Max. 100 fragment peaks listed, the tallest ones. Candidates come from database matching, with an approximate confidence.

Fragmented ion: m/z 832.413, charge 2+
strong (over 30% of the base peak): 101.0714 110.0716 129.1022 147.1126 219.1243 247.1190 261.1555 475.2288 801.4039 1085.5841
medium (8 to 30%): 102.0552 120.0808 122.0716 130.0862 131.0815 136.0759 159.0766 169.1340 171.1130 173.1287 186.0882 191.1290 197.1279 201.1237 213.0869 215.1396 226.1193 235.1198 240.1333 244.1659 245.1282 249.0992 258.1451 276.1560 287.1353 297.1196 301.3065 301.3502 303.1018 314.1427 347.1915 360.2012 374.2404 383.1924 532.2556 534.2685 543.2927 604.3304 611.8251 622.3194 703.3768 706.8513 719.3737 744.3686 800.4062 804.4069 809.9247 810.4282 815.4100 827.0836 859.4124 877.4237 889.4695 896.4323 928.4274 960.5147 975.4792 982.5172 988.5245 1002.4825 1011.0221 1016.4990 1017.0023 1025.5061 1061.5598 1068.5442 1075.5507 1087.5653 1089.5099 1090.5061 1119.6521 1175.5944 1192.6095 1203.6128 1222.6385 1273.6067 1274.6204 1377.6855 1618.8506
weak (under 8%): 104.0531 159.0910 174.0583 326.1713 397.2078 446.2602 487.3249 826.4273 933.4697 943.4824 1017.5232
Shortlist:
* SAQGQMTQLCELINK 99%
Calculated monoisotopic mass: 1662.8069 Da; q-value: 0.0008
Annotation: 147.1126 y_1; 101.0714 imm. Q; 129.1022 y_1-H2O; 261.1555 y_2; 130.0862 y_1-NH3; 1061.5598 y_9; 159.0766 b_2; 1377.6855 y_12; 287.1353 b_3; 719.3737 y_6; 1192.6095 y_10; 131.0815 a_2; 374.2404 y_3; 102.0552 imm. E; 960.5147 y_8; 928.4274 b_9-NH3; 744.3686 y_13-H2O++; 1175.5944 y_10-NH3; 487.3249 y_4; 104.0531 imm. M; 943.4824 y_8-NH3

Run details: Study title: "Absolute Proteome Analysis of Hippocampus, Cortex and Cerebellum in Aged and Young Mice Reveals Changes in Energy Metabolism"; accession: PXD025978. The sample was obtained from Mus musculus. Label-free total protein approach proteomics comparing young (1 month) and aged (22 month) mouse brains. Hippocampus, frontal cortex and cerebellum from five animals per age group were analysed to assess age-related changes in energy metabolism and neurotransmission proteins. Conditions of this sample: strain: C57BL/10J; extract: SDS lysate, MED FASP LysC and trypsin digest. The digesting enzyme was trypsin. Instrument: Q Exactive HF (fragmentation by HCD).